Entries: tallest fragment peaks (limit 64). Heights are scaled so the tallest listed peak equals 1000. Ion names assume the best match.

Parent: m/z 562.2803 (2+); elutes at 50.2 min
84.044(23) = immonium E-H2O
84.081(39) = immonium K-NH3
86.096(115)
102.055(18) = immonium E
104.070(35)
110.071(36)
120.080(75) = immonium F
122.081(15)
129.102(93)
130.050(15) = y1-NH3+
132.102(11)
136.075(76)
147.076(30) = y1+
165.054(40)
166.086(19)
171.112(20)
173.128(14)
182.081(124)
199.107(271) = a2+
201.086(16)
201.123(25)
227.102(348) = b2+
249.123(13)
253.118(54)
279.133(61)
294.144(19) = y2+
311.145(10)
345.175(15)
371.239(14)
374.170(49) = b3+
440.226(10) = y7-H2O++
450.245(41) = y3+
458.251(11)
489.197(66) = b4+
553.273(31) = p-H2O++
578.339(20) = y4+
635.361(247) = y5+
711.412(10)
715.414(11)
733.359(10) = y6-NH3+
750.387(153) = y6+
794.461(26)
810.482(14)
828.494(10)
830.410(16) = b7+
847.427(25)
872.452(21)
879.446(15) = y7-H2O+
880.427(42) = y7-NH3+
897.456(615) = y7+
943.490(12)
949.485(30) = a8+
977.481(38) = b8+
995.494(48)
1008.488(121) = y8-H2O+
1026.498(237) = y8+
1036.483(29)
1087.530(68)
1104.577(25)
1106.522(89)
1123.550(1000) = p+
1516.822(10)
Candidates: {"PEFDGKRFQ": 0.99}
Modifications: none | Calculated mass: 1122.5458 Da | Share of listed intensity explained: 75% | Cleavages seen: 8 of 8 | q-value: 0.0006 | Measured neutral mass: 1122.546 Da | Residues whose order the peaks leave open: none

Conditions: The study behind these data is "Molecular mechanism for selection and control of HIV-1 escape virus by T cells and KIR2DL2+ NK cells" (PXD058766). The study covers Homo sapiens and Human immunodeficiency virus 1. Conditions of this sample: strain: CD4.221-C*12:02; material: B lymphoblastoid cells; treatment: HIV-1 NL4-3 infection; genotype: virus wild type; time: 3 days post infection; extract: HLA class I peptides (W6/32 immunoprecipitation); fraction: odd fraction pool. Proteolytic digestion was not part of the sample preparation. Acquisition was done on Q Exactive HF.